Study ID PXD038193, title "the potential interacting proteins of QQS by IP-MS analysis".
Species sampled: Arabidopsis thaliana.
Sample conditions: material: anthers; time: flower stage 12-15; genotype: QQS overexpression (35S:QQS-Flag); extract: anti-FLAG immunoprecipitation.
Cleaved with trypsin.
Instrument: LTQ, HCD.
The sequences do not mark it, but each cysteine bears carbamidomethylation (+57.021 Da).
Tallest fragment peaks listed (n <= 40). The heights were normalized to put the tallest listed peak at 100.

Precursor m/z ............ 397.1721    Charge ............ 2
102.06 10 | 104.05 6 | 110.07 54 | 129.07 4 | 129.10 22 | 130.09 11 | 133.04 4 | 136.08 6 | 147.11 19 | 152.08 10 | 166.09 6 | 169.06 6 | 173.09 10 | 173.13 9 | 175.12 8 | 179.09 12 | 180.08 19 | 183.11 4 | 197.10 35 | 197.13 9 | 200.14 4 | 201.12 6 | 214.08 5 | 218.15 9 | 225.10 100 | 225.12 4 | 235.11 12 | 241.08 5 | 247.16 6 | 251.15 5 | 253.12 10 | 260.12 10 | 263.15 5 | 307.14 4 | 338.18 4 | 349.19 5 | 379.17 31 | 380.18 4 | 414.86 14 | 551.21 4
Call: EGEEMAK (probable, 90%)
Modified residues: none
Molecular formula: C31H52N8O14S
Error: -3.4 ppm
Explained intensity: 19%
Bonds covered: 3 of 6
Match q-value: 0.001
Interpreted peaks:
102.06 10 (a1) | 104.05 6 (imm(M)) | 110.07 54 (?) | 129.07 4 (?) | 129.10 22 (y1-H2O) | 130.09 11 (y1-NH3) | 133.04 4 (?) | 136.08 6 (?) | 147.11 19 (y1) | 152.08 10 (?) | 166.09 6 (?) | 169.06 6 (b2-H2O) | 173.09 10 (?) | 173.13 9 (?) | 175.12 8 (?) | 179.09 12 (?) | 180.08 19 (?) | 183.11 4 (?) | 197.10 35 (?) | 197.13 9 (?) | 200.14 4 (y2-H2O) | 201.12 6 (y2-NH3) | 214.08 5 (?) | 218.15 9 (y2) | 225.10 100 (?) | 225.12 4 (?) | 235.11 12 (?) | 241.08 5 (?) | 247.16 6 (?) | 251.15 5 (?) | 253.12 10 (?) | 260.12 10 (?) | 263.15 5 (?) | 307.14 4 (?) | 338.18 4 (?) | 349.19 5 (y3) | 379.17 31 (?) | 380.18 4 (?) | 414.86 14 (?) | 551.21 4 (?)